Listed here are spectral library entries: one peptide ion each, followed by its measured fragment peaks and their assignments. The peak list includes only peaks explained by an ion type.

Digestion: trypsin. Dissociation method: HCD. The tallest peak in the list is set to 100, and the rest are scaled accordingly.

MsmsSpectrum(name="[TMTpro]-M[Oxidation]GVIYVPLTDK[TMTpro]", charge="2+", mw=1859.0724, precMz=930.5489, ms2=[(183.149, 6, "PL-CO internal"), (211.144, 6, "PL internal"), (305.215, 29, "intact tag"), (445.273, 6, "b2-CH4SO"), (451.320, 63, "y1"), (452.251, 9, "b1"), (509.272, 6, "b2"), (544.342, 27, "b3-CH4SO"), (566.347, 13, "y2"), (580.345, 7, "a3"), (608.341, 22, "b3"), (657.426, 27, "b4-CH4SO"), (667.395, 16, "y3"), (721.424, 23, "b4"), (820.490, 41, "b5-CH4SO"), (856.494, 5, "a5"), (859.520, 6, "y5-H2O"), (877.532, 100, "y5"), (884.488, 28, "b5"), (898.545, 45, "prec-CH4SO++"), (919.558, 44, "b6-CH4SO"), (976.601, 16, "y6"), (983.557, 24, "b6"), (1139.667, 11, "y7"), (1252.749, 7, "y8"), (1345.763, 4, "b10-CH4SO"), (1408.830, 4, "y10")])
Certainty: firm

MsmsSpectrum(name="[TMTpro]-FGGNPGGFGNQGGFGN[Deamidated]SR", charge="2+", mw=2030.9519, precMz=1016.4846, ms2=[(112.087, 2, "immonium R-NH3"), (120.081, 2, "immonium F"), (158.093, 3, "y1-NH3"), (175.119, 9, "y1"), (244.141, 2, "y2-H2O"), (245.125, 4, "y2-NH3"), (262.151, 100, "y2"), (305.214, 6, "intact tag"), (359.168, 3, "y3-H2O"), (360.152, 2, "y3-NH3"), (377.178, 4, "y3"), (417.174, 1, "y4-NH3"), (424.288, 7, "a1"), (434.200, 2, "y4"), (452.283, 12, "b1"), (509.305, 4, "b2"), (530.237, 2, "PGGFGN internal"), (566.326, 5, "b3"), (638.290, 1, "y6"), (652.374, 6, "a4"), (680.369, 24, "b4"), (695.312, 3, "y7"), (823.370, 1, "y8"), (834.443, 3, "b6"), (994.436, 4, "y10"), (1007.970, 3, "prec-NH3++"), (1010.538, 2, "a8"), (1038.534, 3, "b8"), (1095.552, 2, "b9"), (1198.527, 2, "y12"), (1209.601, 1, "b10"), (1255.545, 2, "y13"), (1334.597, 1, "y14-H2O"), (1335.573, 2, "y14-NH3"), (1337.658, 2, "b11"), (1352.600, 11, "y14"), (1449.612, 1, "y15-NH3"), (1523.662, 2, "y16"), (1580.687, 5, "y17"), (1770.819, 4, "b16")])
Certainty: firm